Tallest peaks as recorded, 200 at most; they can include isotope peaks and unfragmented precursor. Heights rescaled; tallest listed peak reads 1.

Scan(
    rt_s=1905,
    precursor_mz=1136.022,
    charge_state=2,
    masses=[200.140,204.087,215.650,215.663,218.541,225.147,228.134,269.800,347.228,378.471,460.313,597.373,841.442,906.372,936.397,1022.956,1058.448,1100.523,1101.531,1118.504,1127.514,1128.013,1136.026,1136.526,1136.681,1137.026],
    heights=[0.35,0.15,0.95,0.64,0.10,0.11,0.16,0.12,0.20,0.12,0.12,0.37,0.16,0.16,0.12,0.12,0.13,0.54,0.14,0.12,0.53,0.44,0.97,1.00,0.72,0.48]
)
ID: NIGGDEDDKNIGSDEDHLSLK
Reliability: highly likely, 90%
Modified residues: none
Molecular formula: C92H147N27O40
Share of listed intensity explained: 64%
Cleavages seen: 7 of 20
Observed mass: 2270.029 Da
Ion assignments: a2 at 200.140 | b2 at 228.134 | y3 at 347.228 | y4 at 460.313 | y5 at 597.373 | y7 at 841.442 | b17²⁺ at 906.372 | b10 at 1058.448 | y10 at 1100.523 | y10 13C at 1101.531 | precursor-NH3²⁺ at 1127.514 | precursor-NH3²⁺ 13C at 1128.013 | precursor²⁺ at 1136.026 | precursor²⁺ 13C at 1136.526 | precursor²⁺ 13C2 at 1137.026

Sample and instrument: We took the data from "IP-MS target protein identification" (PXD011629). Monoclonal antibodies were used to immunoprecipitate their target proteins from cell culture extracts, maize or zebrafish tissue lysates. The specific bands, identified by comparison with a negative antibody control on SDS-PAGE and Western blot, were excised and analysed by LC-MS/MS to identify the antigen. Cleaved with trypsin. The technique used to fragment the peptides was HCD.